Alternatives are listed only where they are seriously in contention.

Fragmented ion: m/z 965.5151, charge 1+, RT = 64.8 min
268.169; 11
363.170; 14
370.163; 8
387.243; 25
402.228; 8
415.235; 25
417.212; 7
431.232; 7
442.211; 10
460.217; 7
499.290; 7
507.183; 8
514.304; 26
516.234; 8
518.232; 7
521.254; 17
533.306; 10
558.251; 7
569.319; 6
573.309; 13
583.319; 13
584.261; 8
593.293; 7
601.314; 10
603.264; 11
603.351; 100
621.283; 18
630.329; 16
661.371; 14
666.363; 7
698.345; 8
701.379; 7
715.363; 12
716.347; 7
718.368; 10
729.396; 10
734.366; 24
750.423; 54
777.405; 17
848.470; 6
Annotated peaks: 603.351 = y6, 750.423 = y7, 363.170 = b3, 460.217 = b4, 573.309 = b5, 630.329 = b6, 777.405 = b7, 442.211 = b4-H2O, 268.169 = int PLG, 415.235 = int FPLG, 514.304 = int PLGFV
Peptide: SQFPLGFVA (very high, 99%)
PTMs: none
Mass error: +6.2 ppm
Cleavages seen: 6 of 8
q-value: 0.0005
Source protein: TBC1 domain family member 1 (TBC1D1, Q86TI0)
Stretches of unproven order: S1-Q2, V8-A9

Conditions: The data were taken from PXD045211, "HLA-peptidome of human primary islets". The sample originates from Homo sapiens. The sample: material: pancreatic islets; clinical group: non-diabetic donor; treatment: none (untreated); extract: HLA class I-bound peptides (W6/32 immunoprecipitation). Protease treatment was omitted before the peptides were measured. Acquired on timsTOF SCP.